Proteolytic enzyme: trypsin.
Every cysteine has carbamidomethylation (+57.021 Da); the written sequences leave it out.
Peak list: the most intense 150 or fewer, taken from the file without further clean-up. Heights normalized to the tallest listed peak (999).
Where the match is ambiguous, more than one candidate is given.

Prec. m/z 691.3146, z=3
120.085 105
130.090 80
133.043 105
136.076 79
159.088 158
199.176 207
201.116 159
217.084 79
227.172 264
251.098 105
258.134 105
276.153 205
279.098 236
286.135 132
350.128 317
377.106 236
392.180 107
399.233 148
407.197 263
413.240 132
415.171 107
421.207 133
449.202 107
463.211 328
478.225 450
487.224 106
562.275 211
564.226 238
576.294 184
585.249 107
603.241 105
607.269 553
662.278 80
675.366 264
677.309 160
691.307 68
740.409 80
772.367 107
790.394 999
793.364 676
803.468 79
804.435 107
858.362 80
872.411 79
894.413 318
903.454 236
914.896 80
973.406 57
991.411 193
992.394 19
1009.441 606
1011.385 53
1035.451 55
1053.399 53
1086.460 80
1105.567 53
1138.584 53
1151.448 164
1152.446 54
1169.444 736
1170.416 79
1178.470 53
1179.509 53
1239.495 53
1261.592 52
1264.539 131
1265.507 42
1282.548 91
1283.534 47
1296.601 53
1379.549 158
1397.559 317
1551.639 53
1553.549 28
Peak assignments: 276.15: y2 +EK; 407.20: y3 +M; 478.23: y4 +A; 607.27: y5 +E; 793.36: y6 +W; 894.41: y7 +T; 1009.44: y8 +D; 1169.44: y9 +C; 1282.55: y10 +I; 1397.56: y11 +D; 227.17: b2 +LI; 576.29: b5 +YDA; 675.37: b6 +V; 790.39: b7 +D; 991.41: y8-H2O; 992.39: y8-NH3; 1151.45: y9-H2O; 1264.54: y10-H2O; 1265.51: y10-NH3; 1379.55: y11-H2O; 772.37: b7-H2O; 1261.59: b11-H2O; 199.18: a2; 691.31: p(3+); 251.10: int YD-CO; 279.10: int YD; 286.14: int DAV; 392.18: int IYD; 449.20: int YDAV; 463.21: int IYDA; 133.04: imm(C(cam)); 136.08: imm(Y); 159.09: imm(W); 1152.45: y9-H2O+i
Candidates:
* LIYDAVDICDTWEAMEK: firm, 99%
Mods: only the fixed ones; Calculated monoisotopic mass: 2070.9278 Da; Precursor error: -2.8 ppm; Explained intensity: 67%; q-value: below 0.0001; Neutral mass: 2070.922 Da; Order not shown by the fragments: Y3-A5, E16-K17